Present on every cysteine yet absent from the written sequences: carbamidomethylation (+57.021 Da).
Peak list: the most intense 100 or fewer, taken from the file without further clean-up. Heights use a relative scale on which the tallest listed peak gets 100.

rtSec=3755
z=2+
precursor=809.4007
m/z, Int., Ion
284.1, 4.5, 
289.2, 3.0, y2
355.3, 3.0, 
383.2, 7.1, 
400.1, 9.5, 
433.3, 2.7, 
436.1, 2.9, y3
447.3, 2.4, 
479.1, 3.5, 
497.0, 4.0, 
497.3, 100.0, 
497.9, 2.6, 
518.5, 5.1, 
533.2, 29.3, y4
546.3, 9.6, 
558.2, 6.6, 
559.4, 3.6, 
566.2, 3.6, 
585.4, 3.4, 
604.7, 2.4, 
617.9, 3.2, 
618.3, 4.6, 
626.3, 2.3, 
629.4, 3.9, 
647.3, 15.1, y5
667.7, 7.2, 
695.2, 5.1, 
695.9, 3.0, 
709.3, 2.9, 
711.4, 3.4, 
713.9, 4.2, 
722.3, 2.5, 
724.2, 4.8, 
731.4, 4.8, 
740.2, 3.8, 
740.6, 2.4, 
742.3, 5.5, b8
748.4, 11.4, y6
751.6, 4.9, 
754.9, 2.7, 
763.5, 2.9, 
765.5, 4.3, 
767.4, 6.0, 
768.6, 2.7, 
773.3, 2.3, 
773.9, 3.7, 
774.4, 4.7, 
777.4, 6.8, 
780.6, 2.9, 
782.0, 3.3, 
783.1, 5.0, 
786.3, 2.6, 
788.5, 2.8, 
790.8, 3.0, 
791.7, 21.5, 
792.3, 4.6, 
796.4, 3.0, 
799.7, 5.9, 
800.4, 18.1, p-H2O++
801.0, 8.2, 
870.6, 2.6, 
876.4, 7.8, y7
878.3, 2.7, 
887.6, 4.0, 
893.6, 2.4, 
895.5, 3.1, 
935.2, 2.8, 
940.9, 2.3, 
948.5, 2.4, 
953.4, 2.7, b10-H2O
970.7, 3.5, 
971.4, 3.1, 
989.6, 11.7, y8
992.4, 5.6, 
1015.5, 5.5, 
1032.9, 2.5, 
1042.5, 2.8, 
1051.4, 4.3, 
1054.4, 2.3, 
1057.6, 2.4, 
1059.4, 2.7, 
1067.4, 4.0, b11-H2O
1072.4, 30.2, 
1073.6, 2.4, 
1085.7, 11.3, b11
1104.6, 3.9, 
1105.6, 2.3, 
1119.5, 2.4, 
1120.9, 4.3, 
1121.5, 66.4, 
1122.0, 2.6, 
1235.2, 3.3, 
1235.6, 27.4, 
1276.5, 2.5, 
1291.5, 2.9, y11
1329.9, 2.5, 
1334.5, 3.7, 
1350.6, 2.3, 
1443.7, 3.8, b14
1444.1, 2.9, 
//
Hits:
  AP[Oxidation]AASSQLQTNPFNR - 70%
  none of these - 30%

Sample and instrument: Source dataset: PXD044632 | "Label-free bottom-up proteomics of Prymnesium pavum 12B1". Organism(s): Prymnesium parvum. Protease used: trypsin. MS2 spectra: CID, acquired on Orbitrap Fusion. MS2 resolution: low (0.5 m/z tolerance).